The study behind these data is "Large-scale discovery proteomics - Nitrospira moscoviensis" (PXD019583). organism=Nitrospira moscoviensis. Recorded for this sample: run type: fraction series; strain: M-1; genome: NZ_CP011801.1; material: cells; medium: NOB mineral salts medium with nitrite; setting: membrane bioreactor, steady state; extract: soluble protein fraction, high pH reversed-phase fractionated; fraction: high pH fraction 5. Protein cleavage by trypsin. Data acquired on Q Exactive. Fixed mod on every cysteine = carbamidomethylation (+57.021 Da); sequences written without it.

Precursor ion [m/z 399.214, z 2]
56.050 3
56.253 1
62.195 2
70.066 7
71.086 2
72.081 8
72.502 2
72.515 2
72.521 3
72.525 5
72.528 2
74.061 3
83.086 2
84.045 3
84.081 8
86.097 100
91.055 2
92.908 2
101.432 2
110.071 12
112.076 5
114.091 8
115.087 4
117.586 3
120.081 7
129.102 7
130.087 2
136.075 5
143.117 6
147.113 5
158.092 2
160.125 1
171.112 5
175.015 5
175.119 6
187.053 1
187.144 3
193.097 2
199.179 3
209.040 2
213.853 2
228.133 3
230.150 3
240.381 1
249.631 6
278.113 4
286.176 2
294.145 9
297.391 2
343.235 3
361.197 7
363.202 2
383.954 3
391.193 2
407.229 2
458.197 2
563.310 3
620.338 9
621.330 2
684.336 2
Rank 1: LGGYLM(ox)K, probability 99%
Modifications: oxidation on M6; Calculated mass: 796.4153 Da; Backbone bonds with an ion: 6 of 6; Neutral mass: 796.413 Da; Residues whose order the peaks leave open: none
Interpreted peaks: 84.081 -> imm(K-NH3) | 86.097 -> imm(L/I) | 129.102 -> y1-H2O | 130.087 -> y1-NH3 | 136.075 -> imm(Y) | 143.117 -> a2 | 147.113 -> y1 | 171.112 -> b2 | 228.133 -> b3 | 230.150 -> y2-CH4SO | 278.113 -> GGY internal | 294.145 -> y2 | 343.235 -> y3-CH4SO | 363.202 -> a4 | 391.193 -> b4 | 407.229 -> y3 | 620.338 -> y6-CH4SO | 684.336 -> y6